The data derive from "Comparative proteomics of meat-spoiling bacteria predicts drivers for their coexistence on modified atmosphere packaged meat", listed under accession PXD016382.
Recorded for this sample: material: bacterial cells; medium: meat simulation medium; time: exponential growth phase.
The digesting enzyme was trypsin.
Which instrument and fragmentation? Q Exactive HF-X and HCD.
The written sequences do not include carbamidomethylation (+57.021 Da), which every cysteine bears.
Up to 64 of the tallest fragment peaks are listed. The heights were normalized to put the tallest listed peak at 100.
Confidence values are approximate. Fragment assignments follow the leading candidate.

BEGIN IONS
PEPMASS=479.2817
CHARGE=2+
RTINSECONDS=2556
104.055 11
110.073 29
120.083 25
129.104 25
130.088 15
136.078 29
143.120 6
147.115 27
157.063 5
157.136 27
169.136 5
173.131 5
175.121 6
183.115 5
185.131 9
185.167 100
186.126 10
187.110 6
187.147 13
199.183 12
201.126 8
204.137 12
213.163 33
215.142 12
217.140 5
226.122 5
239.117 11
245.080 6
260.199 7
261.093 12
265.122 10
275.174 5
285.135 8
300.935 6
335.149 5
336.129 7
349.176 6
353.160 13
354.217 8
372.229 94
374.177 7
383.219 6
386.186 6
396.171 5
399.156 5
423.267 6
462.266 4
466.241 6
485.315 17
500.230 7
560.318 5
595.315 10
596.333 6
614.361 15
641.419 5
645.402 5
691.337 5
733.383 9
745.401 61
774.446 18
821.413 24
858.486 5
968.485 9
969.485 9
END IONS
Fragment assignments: 147.115 = y(1), 204.137 = y(2), 275.174 = y(3), 372.229 = y(4), 485.315 = y(5), 614.361 = y(6), 745.401 = y(7), 858.486 = y(8), 213.163 = b(2), 129.104 = y(1)-H2O, 130.088 = y(1)-NH3, 186.126 = y(2)-H2O, 187.110 = y(2)-NH3, 354.217 = y(4)-H2O, 185.167 = a(2), 226.122 = PAG internal, 261.093 = ME internal, 374.177 = IME internal, 104.055 = M immonium
Best match: VIMEIPAGK (almost certain, 99%)
Intensity explained: 52%
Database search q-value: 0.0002
From protein: NUDIX hydrolase (RAK27_16030, A0AAW9KAM7)
Residues: 69-77
Species: Carnobacterium maltaromaticum
Order not shown by the fragments: none
Probable co-eluting peptide: INTHFPEGDYLK, 3+, precursor 478.58. Ions: 260.199 = y(2), 423.267 = y(3), 595.315 = y(5), 821.413 = y(7), 968.485 = y(8)